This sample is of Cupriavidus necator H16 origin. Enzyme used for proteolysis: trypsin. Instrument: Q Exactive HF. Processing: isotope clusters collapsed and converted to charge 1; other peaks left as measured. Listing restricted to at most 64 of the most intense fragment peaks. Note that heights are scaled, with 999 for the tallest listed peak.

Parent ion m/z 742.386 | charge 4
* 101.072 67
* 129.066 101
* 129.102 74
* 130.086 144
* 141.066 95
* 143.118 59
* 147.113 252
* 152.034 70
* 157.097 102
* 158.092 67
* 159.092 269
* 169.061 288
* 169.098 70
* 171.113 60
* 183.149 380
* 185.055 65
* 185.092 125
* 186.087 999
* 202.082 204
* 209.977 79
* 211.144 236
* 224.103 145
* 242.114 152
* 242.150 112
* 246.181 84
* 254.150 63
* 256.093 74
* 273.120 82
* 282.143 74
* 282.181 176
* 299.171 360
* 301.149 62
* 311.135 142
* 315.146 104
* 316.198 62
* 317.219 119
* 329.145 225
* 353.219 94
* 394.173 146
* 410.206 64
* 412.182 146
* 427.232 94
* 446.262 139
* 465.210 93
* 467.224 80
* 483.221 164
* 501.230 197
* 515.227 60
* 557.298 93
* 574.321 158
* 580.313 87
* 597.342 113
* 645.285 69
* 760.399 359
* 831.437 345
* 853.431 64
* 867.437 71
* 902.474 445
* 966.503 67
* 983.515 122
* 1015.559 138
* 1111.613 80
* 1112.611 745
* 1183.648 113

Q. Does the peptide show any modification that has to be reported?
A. None.

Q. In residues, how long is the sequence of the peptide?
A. It has 30 residues.

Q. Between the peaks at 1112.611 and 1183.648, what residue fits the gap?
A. Gap: 71.037 | Match: alanine (A) | Residue mass: 71.037

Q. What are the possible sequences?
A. GQLQGLIDSAVSNAPSGSTAPLAAWQEAVK
Probability: 99%

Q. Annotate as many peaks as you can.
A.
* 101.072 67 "immonium Q"
* 129.066 101 "unassigned"
* 129.102 74 "y1-H2O"
* 130.086 144 "y1-NH3"
* 141.066 95 "unassigned"
* 143.118 59 "int(GL-CO)"
* 147.113 252 "y1"
* 152.034 70 "unassigned"
* 157.097 102 "int(PS-CO)"
* 158.092 67 "a2"
* 159.092 269 "immonium W"
* 169.061 288 "b2-NH3"
* 169.098 70 "int(AP)"
* 171.113 60 "int(GL)"
* 183.149 380 "int(PL-CO)"
* 185.055 65 "unassigned"
* 185.092 125 "int(PS)"
* 186.087 999 "b2"
* 202.082 204 "int(SN)"
* 209.977 79 "unassigned"
* 211.144 236 "int(PL)"
* 224.103 145 "int(PSG-H2O)"
* 242.114 152 "int(PSG)"
* 242.150 112 "int(QL)"
* 246.181 84 "y2"
* 254.150 63 "unassigned"
* 256.093 74 "unassigned"
* 273.120 82 "int(SNA)"
* 282.143 74 "b3-NH3"
* 282.181 176 "int(APL)"
* 299.171 360 "b3"
* 301.149 62 "int(VSN)"
* 311.135 142 "int(QEA-H2O)"
* 315.146 104 "int(WQ)"
* 316.198 62 "unassigned"
* 317.219 119 "y3"
* 329.145 225 "int(QEA)"
* 353.219 94 "int(APLA)"
* 394.173 146 "unassigned"
* 410.206 64 "b4-NH3"
* 412.182 146 "unassigned"
* 427.232 94 "b4"
* 446.262 139 "y4"
* 465.210 93 "unassigned"
* 467.224 80 "b5-NH3"
* 483.221 164 "unassigned"
* 501.230 197 "int(PSGSTA)"
* 515.227 60 "int(AWQE)"
* 557.298 93 "y5-NH3"
* 574.321 158 "y5"
* 580.313 87 "b6-NH3"
* 597.342 113 "b6"
* 645.285 69 "unassigned"
* 760.399 359 "y6"
* 831.437 345 "y7"
* 853.431 64 "unassigned"
* 867.437 71 "unassigned"
* 902.474 445 "y8"
* 966.503 67 "unassigned"
* 983.515 122 "b10"
* 1015.559 138 "y9"
* 1111.613 80 "unassigned"
* 1112.611 745 "y10"
* 1183.648 113 "y11"